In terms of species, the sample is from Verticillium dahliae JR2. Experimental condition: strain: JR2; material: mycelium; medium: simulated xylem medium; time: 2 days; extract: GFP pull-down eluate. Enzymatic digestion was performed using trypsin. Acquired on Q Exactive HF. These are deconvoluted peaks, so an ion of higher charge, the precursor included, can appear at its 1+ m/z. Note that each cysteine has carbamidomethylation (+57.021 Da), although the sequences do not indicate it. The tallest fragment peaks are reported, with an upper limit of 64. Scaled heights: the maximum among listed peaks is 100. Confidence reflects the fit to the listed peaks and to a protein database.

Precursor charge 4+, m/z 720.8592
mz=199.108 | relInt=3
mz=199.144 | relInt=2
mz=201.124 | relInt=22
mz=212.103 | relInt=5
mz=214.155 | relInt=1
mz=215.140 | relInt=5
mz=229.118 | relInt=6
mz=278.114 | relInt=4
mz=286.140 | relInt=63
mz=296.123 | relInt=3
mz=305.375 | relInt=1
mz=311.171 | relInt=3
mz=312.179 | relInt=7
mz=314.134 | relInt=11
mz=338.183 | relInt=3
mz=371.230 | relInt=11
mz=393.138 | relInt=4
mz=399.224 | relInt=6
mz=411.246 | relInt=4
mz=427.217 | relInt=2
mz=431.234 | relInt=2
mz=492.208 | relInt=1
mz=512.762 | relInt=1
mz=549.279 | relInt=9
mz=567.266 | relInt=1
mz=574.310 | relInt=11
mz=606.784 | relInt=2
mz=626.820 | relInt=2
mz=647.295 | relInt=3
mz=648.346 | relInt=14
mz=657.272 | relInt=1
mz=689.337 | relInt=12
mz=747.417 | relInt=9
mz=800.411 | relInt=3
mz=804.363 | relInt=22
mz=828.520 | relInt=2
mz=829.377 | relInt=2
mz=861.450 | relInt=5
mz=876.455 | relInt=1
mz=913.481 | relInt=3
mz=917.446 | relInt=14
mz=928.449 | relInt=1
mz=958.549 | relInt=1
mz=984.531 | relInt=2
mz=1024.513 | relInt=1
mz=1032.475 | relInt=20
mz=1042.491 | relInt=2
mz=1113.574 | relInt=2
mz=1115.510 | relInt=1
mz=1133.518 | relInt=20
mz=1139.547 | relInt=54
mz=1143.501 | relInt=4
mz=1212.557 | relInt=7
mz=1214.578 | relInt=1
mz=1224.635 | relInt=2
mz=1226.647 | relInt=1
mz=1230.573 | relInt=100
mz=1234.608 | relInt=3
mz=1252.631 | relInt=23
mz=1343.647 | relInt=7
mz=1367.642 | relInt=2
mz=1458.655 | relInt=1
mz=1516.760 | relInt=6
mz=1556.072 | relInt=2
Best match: GLDIPNVTHVVNYDLPTDIDDYVHR - confident, 99%
Chemical formula: C128H194N34O42; Calculated mass: 2879.4090 Da; Mass error: -0.4 ppm; Matched intensity: 73%; Bonds covered: 12 of 24; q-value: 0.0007; Measured neutral mass: 2879.408 Da
Peak identities: 199.108 (PT internal), 199.144 (VV internal), 201.124 (VT internal), 212.103 (PN internal), 229.118 (LD internal), 278.114 (NY internal), 286.140 (b3), 296.123 (PTD-H2O internal), 311.171 (PNV internal), 312.179 (y2), 314.134 (PTD internal), 338.183 (VTH internal), 371.230 (a4), 393.138 (NYD internal), 399.224 (b4), 411.246 (y3), 427.217 (DLPT internal), 492.208 (VNYD internal), 549.279 (PNVTH internal), 567.266 (y9^2+), 574.310 (y4), 606.784 (y10-H2O^2+), 648.346 (PNVTHV internal), 657.272 (PTDIDD internal), 689.337 (y5), 804.363 (y6), 917.446 (y7), 1032.475 (y8), 1115.510 (y9-H2O), 1133.518 (y9), 1212.557 (y10-H2O), 1230.573 (y10), 1343.647 (y11)